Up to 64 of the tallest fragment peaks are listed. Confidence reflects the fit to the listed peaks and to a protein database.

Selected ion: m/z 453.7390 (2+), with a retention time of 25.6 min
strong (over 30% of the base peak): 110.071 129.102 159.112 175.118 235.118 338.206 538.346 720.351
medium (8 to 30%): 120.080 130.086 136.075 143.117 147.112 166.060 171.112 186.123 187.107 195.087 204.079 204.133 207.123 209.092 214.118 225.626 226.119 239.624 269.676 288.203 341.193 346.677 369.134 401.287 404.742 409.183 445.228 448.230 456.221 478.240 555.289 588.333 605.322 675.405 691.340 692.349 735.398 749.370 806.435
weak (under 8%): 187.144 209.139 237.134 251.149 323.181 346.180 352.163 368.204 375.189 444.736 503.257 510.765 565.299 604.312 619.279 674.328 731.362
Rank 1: C[Carbamidomethyl]AHHLIR - fairly high
PTMs: carbamidomethylation on C1
Chemical formula: C38H63N15O9S
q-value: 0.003
Protein: NADH dehydrogenase [ubiquinone] 1 beta subcomplex subunit 7 (NDUFB7, P17568)
Residues: 59-65
Precursor neutral mass: 905.463 Da
Explained peaks:
110.07,imm. H
175.12,y1
204.08,a2
269.68,y4²⁺
288.20,y2
338.21,y5²⁺
369.13,b3
401.29,y3
444.74,p-H2O²⁺
445.23,p-NH3²⁺
538.35,y4
619.28,b5
675.41,y5

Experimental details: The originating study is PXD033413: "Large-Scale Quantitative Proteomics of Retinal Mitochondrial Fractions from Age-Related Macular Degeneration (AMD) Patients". The sample analysed here came from Homo sapiens. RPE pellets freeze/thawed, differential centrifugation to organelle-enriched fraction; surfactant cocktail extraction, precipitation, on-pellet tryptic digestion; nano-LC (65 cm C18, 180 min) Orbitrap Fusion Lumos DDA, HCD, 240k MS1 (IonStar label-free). The sample: material: retinal pigment epithelium, organelle-enriched fraction; clinical group: no AMD (Minnesota Grading System stage 1). Cleaved with trypsin. Spectrometer: Orbitrap Fusion Lumos.